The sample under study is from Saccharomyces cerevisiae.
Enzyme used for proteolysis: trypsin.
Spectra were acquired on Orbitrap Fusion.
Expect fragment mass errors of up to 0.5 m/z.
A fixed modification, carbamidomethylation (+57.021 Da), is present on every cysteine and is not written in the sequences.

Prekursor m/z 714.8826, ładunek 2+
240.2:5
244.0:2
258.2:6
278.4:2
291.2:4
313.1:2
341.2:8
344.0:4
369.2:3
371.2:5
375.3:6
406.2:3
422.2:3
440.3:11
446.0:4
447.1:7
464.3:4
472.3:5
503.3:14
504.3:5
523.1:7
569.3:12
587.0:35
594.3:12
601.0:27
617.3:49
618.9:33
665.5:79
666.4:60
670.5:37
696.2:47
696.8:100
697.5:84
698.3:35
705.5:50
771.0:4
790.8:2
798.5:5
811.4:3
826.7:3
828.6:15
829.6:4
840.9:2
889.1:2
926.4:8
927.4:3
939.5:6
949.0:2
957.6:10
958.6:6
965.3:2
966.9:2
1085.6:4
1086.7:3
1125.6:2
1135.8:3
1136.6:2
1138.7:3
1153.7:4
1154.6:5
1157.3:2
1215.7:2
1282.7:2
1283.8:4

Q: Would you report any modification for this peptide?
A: No, there is none to report.

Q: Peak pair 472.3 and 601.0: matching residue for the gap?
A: The distance between the peaks is 128.7, which fits the residue mass of glutamate (E), 129.0.

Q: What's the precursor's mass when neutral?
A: It comes to 1427.751 Da, via (m/z − 1.00728) × 2.

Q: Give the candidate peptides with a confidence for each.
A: DVEKELPDKVEK
ID confidence: 0.99

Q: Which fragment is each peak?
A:
375.3  y(3)+
503.3  y(4)+
828.6  y(7)+
957.6  y(8)+
1085.6  y(9)+
344.0  b(3)+
472.3  b(4)+
601.0  b(5)+
926.4  b(8)+
1153.7  b(10)+
1282.7  b(11)+
258.2  y(2)-H2O+
939.5  y(8)-H2O+
1125.6  a(10)+
705.5  precursor-H2O++
504.3  y(4)+ isotope
829.6  y(7)+ isotope
927.4  b(8)+ isotope
958.6  y(8)+ isotope
1086.7  y(9)+ isotope

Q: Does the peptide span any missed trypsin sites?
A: Missed cleavage count: 2; located after K4 and K9.

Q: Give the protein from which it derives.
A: Transcription regulatory protein SNF2 (SNF2, P22082), residues 998 to 1009.

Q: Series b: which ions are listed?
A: b3, b4, b5, b8, b10 and b11.

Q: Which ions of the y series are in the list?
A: y3, y4, y7, y8 and y9.